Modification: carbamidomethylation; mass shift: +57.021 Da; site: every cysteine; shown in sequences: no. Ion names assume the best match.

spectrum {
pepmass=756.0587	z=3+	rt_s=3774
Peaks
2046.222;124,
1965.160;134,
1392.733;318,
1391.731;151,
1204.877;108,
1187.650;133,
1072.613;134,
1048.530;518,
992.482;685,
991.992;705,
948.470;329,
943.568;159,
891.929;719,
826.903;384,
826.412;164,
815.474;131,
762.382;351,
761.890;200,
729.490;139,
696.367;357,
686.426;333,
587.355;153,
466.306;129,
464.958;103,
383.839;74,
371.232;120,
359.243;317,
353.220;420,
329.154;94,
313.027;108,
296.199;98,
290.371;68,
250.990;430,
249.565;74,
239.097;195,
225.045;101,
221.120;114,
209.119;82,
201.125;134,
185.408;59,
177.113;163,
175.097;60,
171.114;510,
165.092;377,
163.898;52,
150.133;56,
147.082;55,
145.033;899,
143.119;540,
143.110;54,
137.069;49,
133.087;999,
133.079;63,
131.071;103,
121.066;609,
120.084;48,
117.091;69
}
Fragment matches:
| m/z | ion |
|---|---|
| 359.243 | y3 |
| 587.355 | y5 |
| 686.426 | y6 |
| 815.474 | y7 |
| 943.568 | y8 |
| 1072.613 | y9 |
| 1187.650 | y10 |
| 1391.731 | y12 |
| 696.367 | y12^2 |
| 761.890 | y13^2 |
| 826.412 | y14^2 |
| 891.929 | y15^2 |
| 948.470 | y16^2 |
| 991.992 | y17^2 |
| 1048.530 | y18^2 |
| 171.114 | b2 |
| 371.232 | b4 |
| 353.220 | b4-H2O |
| 466.306 | b5-H2O |
| 143.119 | a2 |
| 201.125 | IS internal |
| 120.084 | Imm-F |
Sequence: AVISLMEMGFDEKEVIDALR
How sure: very high, 99%
PTMs: none
Molecular formula: C99H164N24O32S2
Calculated monoisotopic mass: 2265.1385 Da
Error: +7.0 ppm
Explained intensity: 46%
Bond coverage: 14 of 19
Organism: Homo sapiens
Observed mass: 2265.154 Da
Order not fixed by the main ion series: A1-V2, G9-F10, I16-D17, A18-R20

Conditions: Taxonomy: Homo sapiens. Digest: trypsin. Tandem mass spectra were obtained by HCD.